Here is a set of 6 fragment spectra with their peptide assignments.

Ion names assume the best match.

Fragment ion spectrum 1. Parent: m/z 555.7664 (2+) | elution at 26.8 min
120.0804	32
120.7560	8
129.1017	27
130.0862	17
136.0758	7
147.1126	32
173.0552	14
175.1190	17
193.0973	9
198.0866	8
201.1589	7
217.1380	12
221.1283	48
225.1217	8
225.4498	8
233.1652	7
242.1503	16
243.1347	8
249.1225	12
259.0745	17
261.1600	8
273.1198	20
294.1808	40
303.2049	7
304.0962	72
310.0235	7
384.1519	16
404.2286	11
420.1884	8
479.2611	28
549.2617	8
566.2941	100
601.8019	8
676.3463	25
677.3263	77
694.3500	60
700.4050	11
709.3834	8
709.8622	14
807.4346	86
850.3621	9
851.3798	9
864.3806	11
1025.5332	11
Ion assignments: 147.11 -> y1, 294.18 -> y2, 479.26 -> y4, 566.29 -> y5, 694.35 -> y6, 807.43 -> y7, 173.06 -> b2, 304.10 -> b3, 129.10 -> y1-H2O, 130.09 -> y1-NH3, 404.23 -> y3-H2O, 549.26 -> y5-NH3, 676.35 -> y6-H2O, 677.33 -> y6-NH3, 242.15 -> LQ internal, 273.12 -> QSG internal, 420.19 -> SGQF internal, 120.08 -> Imm-F
Call: DGMLQSGQFK
Conf.: 99%

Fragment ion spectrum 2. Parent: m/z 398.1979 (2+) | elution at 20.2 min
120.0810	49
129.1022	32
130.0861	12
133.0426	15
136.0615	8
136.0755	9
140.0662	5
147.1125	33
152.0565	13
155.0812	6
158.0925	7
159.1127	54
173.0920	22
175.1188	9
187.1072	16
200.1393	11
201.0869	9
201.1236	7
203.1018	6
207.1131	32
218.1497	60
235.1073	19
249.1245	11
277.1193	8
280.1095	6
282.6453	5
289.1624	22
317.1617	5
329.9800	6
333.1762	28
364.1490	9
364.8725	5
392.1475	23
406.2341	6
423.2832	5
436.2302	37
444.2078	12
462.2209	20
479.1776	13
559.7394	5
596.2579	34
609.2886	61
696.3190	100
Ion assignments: 147.11 -> y1, 218.15 -> y2, 333.18 -> y3, 462.22 -> y4, 609.29 -> y5, 696.32 -> y6, 187.11 -> b2, 129.10 -> y1-H2O, 130.09 -> y1-NH3, 200.14 -> y2-H2O, 201.12 -> y2-NH3, 444.21 -> y4-H2O, 159.11 -> a2, 207.11 -> SF-CO internal, 235.11 -> SF internal, 249.12 -> FE-CO internal, 277.12 -> FE internal, 364.15 -> SFE internal, 392.15 -> FED internal, 479.18 -> SFED internal, 120.08 -> Imm-F
Call: VSFEDAK
Conf.: 99%

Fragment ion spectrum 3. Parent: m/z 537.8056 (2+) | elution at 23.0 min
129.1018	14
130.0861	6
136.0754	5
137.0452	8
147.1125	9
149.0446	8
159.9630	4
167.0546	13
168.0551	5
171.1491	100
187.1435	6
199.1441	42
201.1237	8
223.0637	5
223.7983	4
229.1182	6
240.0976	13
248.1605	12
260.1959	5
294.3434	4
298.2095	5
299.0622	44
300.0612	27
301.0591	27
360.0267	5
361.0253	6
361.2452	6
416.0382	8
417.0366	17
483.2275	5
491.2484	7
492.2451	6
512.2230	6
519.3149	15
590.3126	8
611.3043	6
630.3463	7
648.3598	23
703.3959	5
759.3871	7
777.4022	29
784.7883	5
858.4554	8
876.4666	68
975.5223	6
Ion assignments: 147.11 -> y1, 248.16 -> y2, 361.25 -> y3, 519.31 -> y5, 648.36 -> y6, 777.40 -> y7, 876.47 -> y8, 975.52 -> y9, 199.14 -> b2, 298.21 -> b3, 129.10 -> y1-H2O, 130.09 -> y1-NH3, 630.35 -> y6-H2O, 759.39 -> y7-H2O, 858.46 -> y8-H2O, 171.15 -> a2, 201.12 -> VE-CO internal, 229.12 -> VE internal
Call: VVVEEGTLTK
Conf.: 99%

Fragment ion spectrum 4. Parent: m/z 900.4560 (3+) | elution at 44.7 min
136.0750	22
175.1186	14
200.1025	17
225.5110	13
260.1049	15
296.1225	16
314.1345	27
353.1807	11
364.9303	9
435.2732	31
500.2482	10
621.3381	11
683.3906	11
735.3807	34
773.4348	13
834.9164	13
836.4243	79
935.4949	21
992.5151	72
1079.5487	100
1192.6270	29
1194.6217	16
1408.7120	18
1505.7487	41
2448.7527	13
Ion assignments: 175.12 -> y1, 435.27 -> y3, 621.34 -> y5, 735.38 -> y6, 836.42 -> y7, 935.49 -> y8, 992.52 -> y9, 1079.55 -> y10, 1192.63 -> y11, 1408.71 -> y13, 1505.75 -> y14, 834.92 -> y15^2, 200.10 -> b2, 683.39 -> b7-H2O, 260.10 -> MQ internal, 296.12 -> PSE-H2O internal, 314.13 -> PSE internal, 136.08 -> Imm-Y
Call: AQAGLFLAMQYPSEISGVTNADFLR
Conf.: 99%

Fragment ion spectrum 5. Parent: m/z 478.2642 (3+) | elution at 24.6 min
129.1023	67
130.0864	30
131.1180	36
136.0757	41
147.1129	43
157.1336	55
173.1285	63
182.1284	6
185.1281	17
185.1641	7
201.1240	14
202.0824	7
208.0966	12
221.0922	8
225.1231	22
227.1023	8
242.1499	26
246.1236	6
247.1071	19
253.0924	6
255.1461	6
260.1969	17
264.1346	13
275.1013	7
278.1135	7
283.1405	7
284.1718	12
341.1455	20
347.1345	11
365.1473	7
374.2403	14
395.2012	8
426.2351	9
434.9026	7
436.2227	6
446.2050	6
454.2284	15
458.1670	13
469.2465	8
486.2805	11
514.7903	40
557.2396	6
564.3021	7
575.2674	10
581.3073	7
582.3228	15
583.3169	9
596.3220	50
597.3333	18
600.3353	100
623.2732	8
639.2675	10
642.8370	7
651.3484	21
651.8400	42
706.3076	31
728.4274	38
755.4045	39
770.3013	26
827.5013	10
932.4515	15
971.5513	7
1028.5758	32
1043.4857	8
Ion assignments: 147.11 -> y1, 260.20 -> y2, 374.24 -> y3, 600.34 -> y5, 728.43 -> y6, 827.50 -> y7, 971.55 -> y9, 486.28 -> y9^2, 1028.58 -> y10, 514.79 -> y10^2, 596.32 -> y11^2, 242.15 -> b2, 129.10 -> y1-H2O, 130.09 -> y1-NH3, 582.32 -> y5-H2O, 651.35 -> y12-H2O^2, 651.84 -> y12-NH3^2, 225.12 -> b2-NH3, 202.08 -> GGS internal, 221.09 -> YG internal, 227.10 -> PE internal, 278.11 -> YGG internal, 341.15 -> PEN internal, 365.15 -> YGGS internal, 454.23 -> PENI internal, 136.08 -> Imm-Y
Call: IQYGGSVKPENIK
Conf.: 99%

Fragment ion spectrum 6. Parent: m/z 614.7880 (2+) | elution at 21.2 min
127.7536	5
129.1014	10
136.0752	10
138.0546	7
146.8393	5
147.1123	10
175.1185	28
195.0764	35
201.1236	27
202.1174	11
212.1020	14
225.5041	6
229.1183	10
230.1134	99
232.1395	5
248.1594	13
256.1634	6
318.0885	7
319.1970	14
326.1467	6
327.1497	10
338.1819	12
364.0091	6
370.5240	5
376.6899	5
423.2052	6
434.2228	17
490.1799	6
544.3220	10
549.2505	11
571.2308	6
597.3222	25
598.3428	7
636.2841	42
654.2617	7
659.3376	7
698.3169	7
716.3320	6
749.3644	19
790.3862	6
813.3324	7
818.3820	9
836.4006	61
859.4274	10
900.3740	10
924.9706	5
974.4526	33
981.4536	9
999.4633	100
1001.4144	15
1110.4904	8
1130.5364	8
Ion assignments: 147.11 -> y1, 248.16 -> y2, 319.20 -> y3, 434.22 -> y4, 549.25 -> y5, 636.28 -> y6, 749.36 -> y7, 836.40 -> y8, 999.46 -> y9, 230.11 -> b2, 129.10 -> y1-H2O, 818.38 -> y8-H2O, 981.45 -> y9-H2O, 1110.49 -> y10-NH3, 212.10 -> b2-H2O, 202.12 -> a2, 201.12 -> SL internal, 136.08 -> Imm-Y
Call: TQYSLSDDATK
Conf.: 99%

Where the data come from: The peptides come from proteins digested with trypsin. Setup: Q Exactive HF, HCD.